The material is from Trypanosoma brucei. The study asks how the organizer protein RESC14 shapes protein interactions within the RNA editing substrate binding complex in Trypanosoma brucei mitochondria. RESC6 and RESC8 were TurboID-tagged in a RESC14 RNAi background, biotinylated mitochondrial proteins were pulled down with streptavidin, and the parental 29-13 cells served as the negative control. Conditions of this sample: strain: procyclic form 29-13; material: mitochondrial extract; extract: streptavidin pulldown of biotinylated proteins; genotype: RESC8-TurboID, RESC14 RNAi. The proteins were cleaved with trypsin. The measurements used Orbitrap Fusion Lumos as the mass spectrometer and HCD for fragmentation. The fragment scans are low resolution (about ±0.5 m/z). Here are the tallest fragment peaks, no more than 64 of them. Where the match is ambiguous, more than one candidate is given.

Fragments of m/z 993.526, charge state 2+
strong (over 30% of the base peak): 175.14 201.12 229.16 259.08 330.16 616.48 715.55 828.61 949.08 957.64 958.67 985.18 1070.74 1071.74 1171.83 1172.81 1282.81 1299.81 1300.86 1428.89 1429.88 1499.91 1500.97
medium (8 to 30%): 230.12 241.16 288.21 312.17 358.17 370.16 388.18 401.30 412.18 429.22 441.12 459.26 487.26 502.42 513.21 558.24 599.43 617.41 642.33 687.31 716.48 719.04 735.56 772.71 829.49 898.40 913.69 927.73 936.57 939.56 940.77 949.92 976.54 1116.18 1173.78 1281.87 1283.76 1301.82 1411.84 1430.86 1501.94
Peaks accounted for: 175.14 [y_1]; 201.12 [a_2]; 229.16 [b_2]; 288.21 [y_2]; 330.16 [a_3]; 358.17 [b_3]; 401.30 [y_3]; 459.26 [a_4]; 487.26 [b_4]; 502.42 [y_4]; 558.24 [b_5]; 599.43 [y_5-17]; 616.48 [y_5]; 617.41 [y_5 isotope]; 687.31 [b_6]; 715.55 [y_6]; 716.48 [y_6 isotope]; 828.61 [y_7]; 829.49 [y_7 isotope]; 898.40 [b_8-18]; 939.56 [y_8-18]; 957.64 [y_8]; 958.67 [y_8 isotope]; 1070.74 [y_9]; 1071.74 [y_9 isotope]; 1171.83 [y_10]; 1172.81 [y_10 isotope]; 1281.87 [y_11-18]; 1282.81 [y_11-17]; 1283.76 [y_11-17 isotope]; 1299.81 [y_11]; 1300.86 [y_11 isotope]; 1411.84 [y_12-17]; 1428.89 [y_12]; 1429.88 [y_12 isotope]; 1499.91 [y_13]; 1500.97 [y_13 isotope]
Peptide: VEEEAEQTLELVNTLIR (confidence 99%)
PTMs: none | Formula: C85H144N22O32 | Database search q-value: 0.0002 | Source protein: Uncharacterized protein (Tb08.10K10.780, Q57YR1) | Residues: 127-143 | Organism: Trypanosoma brucei | Measured neutral mass: 1985.037 Da | Order not shown by the fragments: V1-E2